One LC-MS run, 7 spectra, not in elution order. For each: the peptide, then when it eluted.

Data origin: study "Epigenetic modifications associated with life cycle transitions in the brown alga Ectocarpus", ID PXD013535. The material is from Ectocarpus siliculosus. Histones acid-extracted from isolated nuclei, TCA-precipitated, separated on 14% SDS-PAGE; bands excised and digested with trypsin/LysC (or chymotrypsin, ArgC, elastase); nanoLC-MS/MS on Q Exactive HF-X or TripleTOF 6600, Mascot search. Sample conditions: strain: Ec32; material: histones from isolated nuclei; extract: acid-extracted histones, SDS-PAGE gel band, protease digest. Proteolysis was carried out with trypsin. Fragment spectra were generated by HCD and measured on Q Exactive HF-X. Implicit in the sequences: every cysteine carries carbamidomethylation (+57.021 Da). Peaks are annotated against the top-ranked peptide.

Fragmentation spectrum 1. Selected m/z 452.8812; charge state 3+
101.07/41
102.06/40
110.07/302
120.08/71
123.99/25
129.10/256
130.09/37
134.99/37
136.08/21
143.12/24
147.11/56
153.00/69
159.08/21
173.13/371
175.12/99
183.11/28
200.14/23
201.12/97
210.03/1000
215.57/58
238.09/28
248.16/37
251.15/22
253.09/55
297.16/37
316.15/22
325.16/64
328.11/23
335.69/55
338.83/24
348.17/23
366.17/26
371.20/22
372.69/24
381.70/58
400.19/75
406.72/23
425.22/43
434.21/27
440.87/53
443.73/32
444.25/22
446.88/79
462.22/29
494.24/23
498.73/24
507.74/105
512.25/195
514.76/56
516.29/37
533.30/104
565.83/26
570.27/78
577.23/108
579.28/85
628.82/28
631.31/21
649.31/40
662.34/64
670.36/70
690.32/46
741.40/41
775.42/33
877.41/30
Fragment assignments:
H immonium	110.07
y4+	512.25
b6-H2O+	577.23
y8++	507.74
y1+	175.12
precursor-H2O+++	446.88
y5++	325.16
y6++	381.70
b7-H2O+	690.32
y3+	425.22
y5+	649.31
a1+	102.06
y7+	877.41
internal HDL	366.17
y6-H2O++	372.69
y8-H2O++	498.73
y4-H2O+	494.24
y5-H2O++	316.15
Y immonium	136.08
a2+	159.08
Hits:
  EGGVHDLHSYSR | secure, 99%
RT (min): 23.2

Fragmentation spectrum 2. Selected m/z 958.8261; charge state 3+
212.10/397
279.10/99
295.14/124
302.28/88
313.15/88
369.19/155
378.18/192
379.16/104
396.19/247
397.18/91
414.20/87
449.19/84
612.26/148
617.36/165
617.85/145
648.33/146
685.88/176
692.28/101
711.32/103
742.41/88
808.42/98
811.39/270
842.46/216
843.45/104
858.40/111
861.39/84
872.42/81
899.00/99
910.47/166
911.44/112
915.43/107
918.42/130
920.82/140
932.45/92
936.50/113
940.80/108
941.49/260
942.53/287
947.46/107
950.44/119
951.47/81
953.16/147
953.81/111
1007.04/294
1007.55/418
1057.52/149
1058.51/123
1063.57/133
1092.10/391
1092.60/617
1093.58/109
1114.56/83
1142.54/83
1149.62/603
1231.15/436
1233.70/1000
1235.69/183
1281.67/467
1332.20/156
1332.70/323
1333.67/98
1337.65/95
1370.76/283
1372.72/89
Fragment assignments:
y11+	1233.70
y20++ 13C	1092.60
y21++	1149.62
y23++	1281.67
y22++	1231.15
y18++ 13C	1007.55
b2+	212.10
y20++	1092.10
y24++ 13C	1332.70
y18++	1007.04
y17++	942.53
y12+	1370.76
b4-H2O+	396.19
y15++	842.46
y12++	685.88
y11++	617.36
y24++	1332.20
precursor-NH3+++	953.16
y25+++	920.82
y19++	1063.57
b3-H2O+	295.14
b6+	692.28
internal YD	279.10
y16++	899.00
y7+	808.42
b4-NH3+	397.18
y13++	742.41
b3+	313.15
b4+	414.20
b16-NH3++	861.39
Hits:
  NPTTYDGLESIAEIHPSIKSANIFTR | secure, 99%
RT (min): 73.5

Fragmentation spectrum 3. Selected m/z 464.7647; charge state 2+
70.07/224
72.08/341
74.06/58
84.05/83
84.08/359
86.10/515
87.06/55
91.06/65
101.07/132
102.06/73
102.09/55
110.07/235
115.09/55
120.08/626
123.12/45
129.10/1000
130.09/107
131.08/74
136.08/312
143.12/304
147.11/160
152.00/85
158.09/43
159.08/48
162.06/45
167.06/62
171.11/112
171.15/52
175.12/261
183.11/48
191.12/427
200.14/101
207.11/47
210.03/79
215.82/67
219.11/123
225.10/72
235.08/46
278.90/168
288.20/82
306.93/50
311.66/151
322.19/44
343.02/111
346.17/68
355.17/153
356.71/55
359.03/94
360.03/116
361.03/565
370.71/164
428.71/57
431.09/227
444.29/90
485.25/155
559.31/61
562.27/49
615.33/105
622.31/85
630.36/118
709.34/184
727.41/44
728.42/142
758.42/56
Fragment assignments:
L/I immonium	86.10
V immonium	72.08
a2+	143.12
y1+	175.12
y7-H2O++	370.71
Q immonium	101.07
y6+	630.36
b2+	171.11
y4+	444.29
Q-NH3 immonium	84.05
y2+	288.20
y5+	559.31
y7+	758.42
y1-NH3+	158.09
Hits:
  AVQADGVLR | secure, 99%
RT (min): 33.5

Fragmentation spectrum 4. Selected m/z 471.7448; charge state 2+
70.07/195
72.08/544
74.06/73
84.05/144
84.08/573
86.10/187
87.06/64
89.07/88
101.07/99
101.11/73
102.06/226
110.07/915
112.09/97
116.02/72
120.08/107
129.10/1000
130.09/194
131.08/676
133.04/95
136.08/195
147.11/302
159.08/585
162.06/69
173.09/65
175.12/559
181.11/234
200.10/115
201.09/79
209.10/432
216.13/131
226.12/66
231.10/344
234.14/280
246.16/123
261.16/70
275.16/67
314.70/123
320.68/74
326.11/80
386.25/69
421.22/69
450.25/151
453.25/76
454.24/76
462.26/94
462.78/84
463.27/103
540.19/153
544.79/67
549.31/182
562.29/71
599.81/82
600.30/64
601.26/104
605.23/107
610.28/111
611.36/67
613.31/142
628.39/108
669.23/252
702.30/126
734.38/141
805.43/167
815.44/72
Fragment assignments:
y1-H2O+	129.10
H immonium	110.07
K-NH3 immonium	84.08
V immonium	72.08
b2+	209.10
y1+	147.11
y2+	234.14
a2+	181.11
y1-NH3+	130.09
L/I immonium	86.10
y7+	805.43
b4+	450.25
Q-NH3 immonium	84.05
y6+	734.38
b5+	610.28
Q immonium	101.07
C(cam) immonium	133.04
K immonium	101.11
Hits:
  HALQCVSK | secure, 99%
RT (min): 19.2

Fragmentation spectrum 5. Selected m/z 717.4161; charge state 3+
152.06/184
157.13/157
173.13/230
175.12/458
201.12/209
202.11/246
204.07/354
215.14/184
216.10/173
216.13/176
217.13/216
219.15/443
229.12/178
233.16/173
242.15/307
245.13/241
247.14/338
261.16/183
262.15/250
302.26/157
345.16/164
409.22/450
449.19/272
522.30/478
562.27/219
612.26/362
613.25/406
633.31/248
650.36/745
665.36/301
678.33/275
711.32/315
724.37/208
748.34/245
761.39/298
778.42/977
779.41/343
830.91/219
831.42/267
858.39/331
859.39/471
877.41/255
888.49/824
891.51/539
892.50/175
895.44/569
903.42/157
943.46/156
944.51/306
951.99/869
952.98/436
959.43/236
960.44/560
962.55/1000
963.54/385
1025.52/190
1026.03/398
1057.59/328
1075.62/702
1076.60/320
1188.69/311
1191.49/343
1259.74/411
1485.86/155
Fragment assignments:
b9+	962.55
y6+	778.42
y5+	650.36
b10+	1075.62
y7+	891.51
y4+	522.30
y1+	175.12
y3+	409.22
b12+	1259.74
b10-H2O+	1057.59
b11+	1188.69
b9-H2O+	944.51
b6+	665.36
y6-NH3+	761.39
y2+	262.15
y2-NH3+	245.13
a2+	173.13
b2+	201.12
y13+	1485.86
Hits:
  VTDIVHPVTILALQQIFSR | secure, 99%
RT (min): 93.9

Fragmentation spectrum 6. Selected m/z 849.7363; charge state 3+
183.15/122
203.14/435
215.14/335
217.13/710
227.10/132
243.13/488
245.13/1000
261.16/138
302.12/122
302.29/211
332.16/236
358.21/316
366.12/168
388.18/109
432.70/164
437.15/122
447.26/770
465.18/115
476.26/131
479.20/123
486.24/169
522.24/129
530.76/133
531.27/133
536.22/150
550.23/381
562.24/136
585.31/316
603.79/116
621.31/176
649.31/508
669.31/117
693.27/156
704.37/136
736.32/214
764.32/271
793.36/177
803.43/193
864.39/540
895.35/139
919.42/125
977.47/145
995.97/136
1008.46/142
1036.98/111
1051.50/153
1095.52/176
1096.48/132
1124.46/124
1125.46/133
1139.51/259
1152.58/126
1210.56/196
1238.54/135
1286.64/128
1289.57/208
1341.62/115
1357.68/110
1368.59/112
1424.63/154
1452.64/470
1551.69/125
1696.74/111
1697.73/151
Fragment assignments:
y4+	447.26
b9+	864.39
b6+	649.31
y13-NH3+	1452.64
y2+	203.14
b5+	550.23
internal PFL	358.21
b6-CH4SO+	585.31
y10+	1139.51
b3+	332.16
b7+	736.32
y11+	1210.56
b8+	793.36
a6+	621.31
internal AM[Oxidation]M[Oxidation]	366.12
b10+	977.47
b4+	479.20
internal AM[Oxidation]M[Oxidation]A	437.15
internal M[Oxidation]M[Oxidation]AV	465.18
y12+	1341.62
Hits:
  LAM[Oxidation]M[Oxidation]AVSGALTQMAMFGHGYPFLA | secure, 99%
RT (min): 98.8

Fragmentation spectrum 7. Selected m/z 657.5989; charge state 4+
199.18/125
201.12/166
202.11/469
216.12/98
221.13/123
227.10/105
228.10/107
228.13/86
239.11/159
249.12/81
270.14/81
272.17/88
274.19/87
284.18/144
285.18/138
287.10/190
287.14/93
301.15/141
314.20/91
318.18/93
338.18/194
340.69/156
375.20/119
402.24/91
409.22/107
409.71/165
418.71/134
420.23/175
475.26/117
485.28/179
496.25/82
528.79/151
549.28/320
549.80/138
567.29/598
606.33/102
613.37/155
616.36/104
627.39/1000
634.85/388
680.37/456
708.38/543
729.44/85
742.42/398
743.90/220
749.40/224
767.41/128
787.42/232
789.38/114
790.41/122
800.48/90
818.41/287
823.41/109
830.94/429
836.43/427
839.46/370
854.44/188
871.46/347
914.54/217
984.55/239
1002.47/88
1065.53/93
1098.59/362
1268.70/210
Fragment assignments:
y5+	627.39
b6+	567.29
y12++	708.38
b7+	680.37
y15++	830.94
b9-H2O+	836.43
y6+	742.42
y11++	634.85
y9+	1098.59
y7+	871.46
b6-H2O+	549.28
y8+	984.55
y14++	787.42
b8-H2O+	749.40
y13++	743.90
y11+	1268.70
b3+	338.18
b9+	854.44
internal IS	201.12
b2+	239.11
b7++	340.69
y9++	549.80
b9-H2O++	418.71
b8+	767.41
b8-H2O++	375.20
b10-H2O++	475.26
b4+	409.22
y10++	606.33
internal FGL	318.18
y5++	314.20
y3+	402.24
y2+	274.19
internal LN	228.13
b5+	496.25
Hits:
  THVASAISSLSSAFGLNLEDPKQVR | secure, 99%
RT (min): 74.4